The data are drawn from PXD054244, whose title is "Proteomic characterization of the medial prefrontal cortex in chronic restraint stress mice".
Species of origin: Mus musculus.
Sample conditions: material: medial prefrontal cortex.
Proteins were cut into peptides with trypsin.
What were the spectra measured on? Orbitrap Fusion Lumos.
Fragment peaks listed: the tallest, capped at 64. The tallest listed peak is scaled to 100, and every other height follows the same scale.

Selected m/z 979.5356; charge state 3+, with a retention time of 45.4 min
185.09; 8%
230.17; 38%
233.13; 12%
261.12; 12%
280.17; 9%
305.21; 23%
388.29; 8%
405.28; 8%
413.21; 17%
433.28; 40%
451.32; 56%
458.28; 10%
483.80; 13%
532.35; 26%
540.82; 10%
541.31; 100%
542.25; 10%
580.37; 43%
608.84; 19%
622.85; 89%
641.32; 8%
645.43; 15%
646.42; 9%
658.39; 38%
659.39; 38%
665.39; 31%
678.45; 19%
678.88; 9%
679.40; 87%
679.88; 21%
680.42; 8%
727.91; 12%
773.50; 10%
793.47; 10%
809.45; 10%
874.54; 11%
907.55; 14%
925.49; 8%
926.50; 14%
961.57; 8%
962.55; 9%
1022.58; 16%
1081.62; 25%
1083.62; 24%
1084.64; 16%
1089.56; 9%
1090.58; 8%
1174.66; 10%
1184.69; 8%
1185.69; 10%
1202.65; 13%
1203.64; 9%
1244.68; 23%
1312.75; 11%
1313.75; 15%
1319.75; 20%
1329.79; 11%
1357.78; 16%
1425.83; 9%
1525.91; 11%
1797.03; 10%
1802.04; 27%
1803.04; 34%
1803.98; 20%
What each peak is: 305.21 (whole tag), 413.21 (internal PSID), 451.32 (y1), 483.80 (b3++), 541.31 (b4++), 542.25 (internal PSIDE), 580.37 (y2), 622.85 (b5++), 641.32 (internal PSIDEV), 727.91 (b7++), 809.45 (b8++), 907.55 (y5), 1022.58 (y6), 1081.62 (b4), 1244.68 (b5), 1319.75 (y9)
ID: (tmtpro)-NK(tmtpro)DDYIPYPSIDEVVEK(tmtpro)
P(correct): 90%
Mods: a TMTpro tag on the N-terminus, a TMTpro tag on K2 and a TMTpro tag on K17 | Formula: C115[13C]21H213N23[15N]6O41 | Cleavages seen: 9 of 16 | From protein: Rap1 GTPase-activating protein 2 (Rap1gap2, Q5SVL6) | Position in protein: 62-78 | Residues whose order the peaks leave open: N1-D3, I6-P7, P9-I11, E13-V15